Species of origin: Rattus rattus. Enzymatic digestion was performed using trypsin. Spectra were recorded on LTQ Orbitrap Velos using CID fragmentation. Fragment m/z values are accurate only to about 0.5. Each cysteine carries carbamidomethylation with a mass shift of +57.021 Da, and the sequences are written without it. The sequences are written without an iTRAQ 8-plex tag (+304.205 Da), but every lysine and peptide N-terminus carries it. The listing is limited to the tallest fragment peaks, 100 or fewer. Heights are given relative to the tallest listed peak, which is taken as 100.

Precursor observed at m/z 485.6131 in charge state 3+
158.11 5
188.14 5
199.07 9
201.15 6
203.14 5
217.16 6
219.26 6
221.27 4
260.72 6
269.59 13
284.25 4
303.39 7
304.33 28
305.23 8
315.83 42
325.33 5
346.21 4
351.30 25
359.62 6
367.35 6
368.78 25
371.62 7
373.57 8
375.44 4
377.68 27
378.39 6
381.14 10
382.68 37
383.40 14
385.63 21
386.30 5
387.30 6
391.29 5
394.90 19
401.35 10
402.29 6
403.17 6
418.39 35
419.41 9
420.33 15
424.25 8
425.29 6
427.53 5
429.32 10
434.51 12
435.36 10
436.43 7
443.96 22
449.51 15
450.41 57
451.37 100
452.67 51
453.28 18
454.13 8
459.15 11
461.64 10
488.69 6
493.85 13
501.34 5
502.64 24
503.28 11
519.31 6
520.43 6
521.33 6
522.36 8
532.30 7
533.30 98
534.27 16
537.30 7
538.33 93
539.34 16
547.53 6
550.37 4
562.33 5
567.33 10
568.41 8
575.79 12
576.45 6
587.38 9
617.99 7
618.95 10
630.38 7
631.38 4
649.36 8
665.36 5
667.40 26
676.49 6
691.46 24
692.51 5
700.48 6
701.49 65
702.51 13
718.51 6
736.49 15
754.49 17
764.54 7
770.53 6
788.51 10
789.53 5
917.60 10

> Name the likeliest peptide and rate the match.
IDPASESK
Est. probability: 99%

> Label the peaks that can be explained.
y1 = 451.37, y2 = 538.33, y3 = 667.40, y4 = 754.49, y4++ = 377.68, y7++ = 519.31, b1 = 418.39, b2 = 533.30, b3 = 630.38, b3++ = 315.83, b4 = 701.49, b4++ = 351.30, b5 = 788.51, b5++ = 394.90, b6 = 917.60, y2-H2O = 520.43, y4-H2O = 736.49, b5-H2O = 770.53, b6-H2O++ = 450.41, b7-H2O++ = 493.85, b1 isotope = 419.41, b2 isotope = 534.27, y2 isotope = 539.34, b4 isotope = 702.51, b5 isotope = 789.53

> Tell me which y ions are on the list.
y1, y2, y3, y4 and y7.

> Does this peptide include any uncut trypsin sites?
None.

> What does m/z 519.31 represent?
Ion y7++ is the peak at m/z 519.31: the last 7 residues (DPASESK), charge 2+.

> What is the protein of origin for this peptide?
protein-ribulosamine 3-kinase (Fn3krp, F7F739, Rattus norvegicus), residues 325 to 332 (not unique: other genes encoding it, 2).